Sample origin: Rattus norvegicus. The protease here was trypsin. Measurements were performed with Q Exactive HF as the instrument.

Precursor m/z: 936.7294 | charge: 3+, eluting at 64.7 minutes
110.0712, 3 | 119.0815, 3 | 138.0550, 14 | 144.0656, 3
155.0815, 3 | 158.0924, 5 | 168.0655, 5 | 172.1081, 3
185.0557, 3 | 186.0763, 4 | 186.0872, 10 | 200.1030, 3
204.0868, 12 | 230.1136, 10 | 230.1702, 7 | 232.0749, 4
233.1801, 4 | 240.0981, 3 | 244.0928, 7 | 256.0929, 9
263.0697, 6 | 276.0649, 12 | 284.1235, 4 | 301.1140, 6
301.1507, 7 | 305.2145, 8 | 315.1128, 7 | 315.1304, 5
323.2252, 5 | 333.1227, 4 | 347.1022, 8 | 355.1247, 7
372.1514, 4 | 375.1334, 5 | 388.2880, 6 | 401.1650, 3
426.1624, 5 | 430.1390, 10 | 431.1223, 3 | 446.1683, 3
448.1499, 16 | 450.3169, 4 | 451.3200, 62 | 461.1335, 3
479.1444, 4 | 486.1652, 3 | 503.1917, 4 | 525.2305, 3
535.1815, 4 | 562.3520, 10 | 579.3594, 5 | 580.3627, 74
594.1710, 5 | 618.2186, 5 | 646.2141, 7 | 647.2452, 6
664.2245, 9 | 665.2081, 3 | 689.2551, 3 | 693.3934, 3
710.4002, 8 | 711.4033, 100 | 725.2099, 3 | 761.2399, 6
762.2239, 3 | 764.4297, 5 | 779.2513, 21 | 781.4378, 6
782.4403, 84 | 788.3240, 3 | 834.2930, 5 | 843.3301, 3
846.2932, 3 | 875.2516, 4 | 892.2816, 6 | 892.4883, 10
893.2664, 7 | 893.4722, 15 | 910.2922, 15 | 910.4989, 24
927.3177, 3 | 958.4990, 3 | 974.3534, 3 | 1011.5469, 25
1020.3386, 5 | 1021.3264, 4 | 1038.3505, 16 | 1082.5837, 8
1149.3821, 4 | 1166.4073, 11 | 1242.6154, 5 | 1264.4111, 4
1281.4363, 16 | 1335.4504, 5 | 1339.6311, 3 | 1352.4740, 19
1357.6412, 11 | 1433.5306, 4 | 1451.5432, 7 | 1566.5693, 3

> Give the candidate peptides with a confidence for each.
NADM[Oxidation]SEDMQQDAVDC[Carbamidomethyl]ATQAMEK[TMTpro]
Confidence: almost certain, 99%

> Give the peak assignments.
* 451.3200 = y1
* 580.3627 = y2
* 711.4033 = y3
* 782.4403 = y4
* 910.4989 = y5
* 1011.5469 = y6
* 1082.5837 = y7
* 1242.6154 = y8
* 1357.6412 = y9
* 186.0872 = b2
* 301.1140 = b3
* 448.1499 = b4
* 535.1815 = b5
* 664.2245 = b6
* 779.2513 = b7
* 910.2922 = b8
* 1038.3505 = b9
* 1166.4073 = b10
* 1281.4363 = b11
* 1352.4740 = b12
* 1451.5432 = b13
* 1566.5693 = b14
* 562.3520 = y2-H2O
* 693.3934 = y3-H2O
* 764.4297 = y4-H2O
* 892.4883 = y5-H2O
* 893.4722 = y5-NH3
* 1339.6311 = y9-H2O
* 430.1390 = b4-H2O
* 431.1223 = b4-NH3
* 646.2141 = b6-H2O
* 761.2399 = b7-H2O
* 762.2239 = b7-NH3
* 846.2932 = b8-CH4SO
* 892.2816 = b8-H2O
* 893.2664 = b8-NH3
* 974.3534 = b9-CH4SO
* 1020.3386 = b9-H2O
* 1021.3264 = b9-NH3
* 1149.3821 = b10-NH3
* 1264.4111 = b11-NH3
* 1335.4504 = b12-NH3
* 1433.5306 = b13-H2O
* 158.0924 = a2
* 172.1081 = internal QA-CO
* 200.1030 = internal QA
* 230.1136 = internal TQ
* 232.0749 = internal C[Carbamidomethyl]A
* 244.0928 = internal QD
* 263.0697 = internal DM[Oxidation]
* 276.0649 = internal DC[Carbamidomethyl]
* 301.1507 = internal ATQ
* 315.1128 = internal C[Carbamidomethyl]AT-H2O
* 315.1304 = internal QDA
* 333.1227 = internal C[Carbamidomethyl]AT
* 347.1022 = internal DC[Carbamidomethyl]A
* 372.1514 = internal QQD
* 375.1334 = internal DMQ
* 401.1650 = internal DAVD
* 446.1683 = internal AVDC[Carbamidomethyl]
* 479.1444 = internal DM[Oxidation]SE
* 503.1917 = internal DMQQ
* 305.2145 = tag ion

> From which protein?
Dynein light chain 2, cytoplasmic (Dynll2, Q78P75), residues 10 to 31.

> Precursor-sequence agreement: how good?
Calculated m/z 936.7299 implies an error of -0.5 ppm.

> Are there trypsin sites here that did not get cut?
No site was missed.

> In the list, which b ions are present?
b2, b3, b4, b5, b6, b7, b8, b9, b10, b11, b12, b13 and b14.